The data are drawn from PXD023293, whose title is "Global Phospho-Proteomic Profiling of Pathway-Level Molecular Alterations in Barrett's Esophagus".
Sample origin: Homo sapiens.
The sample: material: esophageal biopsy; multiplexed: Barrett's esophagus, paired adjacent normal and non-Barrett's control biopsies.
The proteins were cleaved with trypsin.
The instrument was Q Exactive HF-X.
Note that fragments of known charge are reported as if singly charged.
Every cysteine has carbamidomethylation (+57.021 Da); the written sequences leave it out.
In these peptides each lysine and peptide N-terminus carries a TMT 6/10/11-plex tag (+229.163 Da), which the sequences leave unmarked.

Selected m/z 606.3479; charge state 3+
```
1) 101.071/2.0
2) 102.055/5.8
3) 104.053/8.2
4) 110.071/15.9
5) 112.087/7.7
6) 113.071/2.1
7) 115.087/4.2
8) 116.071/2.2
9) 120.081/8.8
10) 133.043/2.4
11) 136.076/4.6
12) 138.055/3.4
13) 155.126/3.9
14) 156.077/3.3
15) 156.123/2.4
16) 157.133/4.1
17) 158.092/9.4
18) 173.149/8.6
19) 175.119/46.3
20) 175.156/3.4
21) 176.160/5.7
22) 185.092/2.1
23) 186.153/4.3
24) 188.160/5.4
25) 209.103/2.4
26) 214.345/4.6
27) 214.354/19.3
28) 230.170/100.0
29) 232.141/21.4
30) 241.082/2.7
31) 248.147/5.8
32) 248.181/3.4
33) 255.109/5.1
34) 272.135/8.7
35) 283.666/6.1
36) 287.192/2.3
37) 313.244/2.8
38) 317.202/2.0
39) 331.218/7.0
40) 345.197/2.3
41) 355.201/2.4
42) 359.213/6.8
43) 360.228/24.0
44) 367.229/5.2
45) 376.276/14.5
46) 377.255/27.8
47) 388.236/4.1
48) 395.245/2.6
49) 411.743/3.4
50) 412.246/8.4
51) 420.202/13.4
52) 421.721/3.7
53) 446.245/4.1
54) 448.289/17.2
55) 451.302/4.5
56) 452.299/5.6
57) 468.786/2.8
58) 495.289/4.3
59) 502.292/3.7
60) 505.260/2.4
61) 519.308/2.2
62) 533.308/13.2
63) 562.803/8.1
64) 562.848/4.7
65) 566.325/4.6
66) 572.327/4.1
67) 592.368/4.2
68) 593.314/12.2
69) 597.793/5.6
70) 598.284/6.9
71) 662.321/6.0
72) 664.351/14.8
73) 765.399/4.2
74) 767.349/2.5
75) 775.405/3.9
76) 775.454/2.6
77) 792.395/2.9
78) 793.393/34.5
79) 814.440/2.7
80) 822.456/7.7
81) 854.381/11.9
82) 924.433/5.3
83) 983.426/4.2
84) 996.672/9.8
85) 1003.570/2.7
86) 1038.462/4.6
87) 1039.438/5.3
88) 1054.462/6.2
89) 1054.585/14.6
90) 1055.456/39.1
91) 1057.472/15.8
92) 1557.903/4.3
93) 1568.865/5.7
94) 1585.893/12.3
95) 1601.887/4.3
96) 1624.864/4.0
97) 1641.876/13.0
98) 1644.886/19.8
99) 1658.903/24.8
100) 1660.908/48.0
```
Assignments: {"175.12": "y1", "232.14": "y2", "775.45": "y5", "388.24": "y5++", "1003.57": "y7", "502.29": "y7++", "287.19": "b1", "1585.89": "b10", "158.09": "y1-NH3", "1568.87": "b10-NH3", "1557.90": "a10", "102.06": "E immonium", "112.09": "R-NH3 immonium", "230.17": "tag ion"}
Top hit: GLREEVEKGEGR - 0.90
PTMs: only the fixed ones
Monoisotopic mass: 1816.0209 Da
Precursor error: +0.6 ppm
Matched intensity: 25%
Cleavages seen: 5 of 11
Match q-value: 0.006
Protein: BICD family-like cargo adapter 2 (BICDL2, A1A5D9)
Residues: 222-233
Observed mass: 1816.022 Da
Residues the ladder does not order: L2-E5, V6-E7, K8-E10